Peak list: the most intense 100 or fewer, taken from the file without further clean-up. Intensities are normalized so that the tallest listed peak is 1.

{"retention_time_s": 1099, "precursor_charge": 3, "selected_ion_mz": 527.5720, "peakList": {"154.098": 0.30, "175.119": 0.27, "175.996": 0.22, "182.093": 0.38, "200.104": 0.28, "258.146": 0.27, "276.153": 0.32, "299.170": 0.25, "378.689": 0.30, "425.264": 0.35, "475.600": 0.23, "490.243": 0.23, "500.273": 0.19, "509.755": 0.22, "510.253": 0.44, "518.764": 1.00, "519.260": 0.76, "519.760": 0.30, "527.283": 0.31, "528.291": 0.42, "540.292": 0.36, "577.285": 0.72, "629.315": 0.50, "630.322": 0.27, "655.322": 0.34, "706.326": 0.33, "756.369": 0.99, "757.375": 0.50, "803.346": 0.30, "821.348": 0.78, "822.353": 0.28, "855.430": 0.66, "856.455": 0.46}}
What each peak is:
258.146  b2
276.153  y2
490.243  y4
500.273  b4
577.285  y5
629.315  b5
630.322  b5 iso1
706.326  y6
803.346  y7-H2O
821.348  y7
822.353  y7 iso1
Hits:
1) KELEEMDESDVEK (0.99)
Elemental formula: C64H105N15O29S
Calculated monoisotopic mass: 1579.6923 Da
Precursor mass error: +1.2 ppm
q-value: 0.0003
Neutral mass: 1579.694 Da
Termini: one end was not made by the enzyme
Order taken from the database: K1-E2, L3-E4, D10-V11, E12-K13

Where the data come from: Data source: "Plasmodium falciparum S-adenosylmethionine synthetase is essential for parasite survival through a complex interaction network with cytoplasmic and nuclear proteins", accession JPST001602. The sample: organism: Plasmodium falciparum; strain: NF54; extract: streptavidin pull-down of biotinylated proteins; method: nanoLC-MS/MS Orbitrap Exploris 480 DDA positive mode. The proteins underwent trypsin digestion. How were the ions fragmented? By HCD.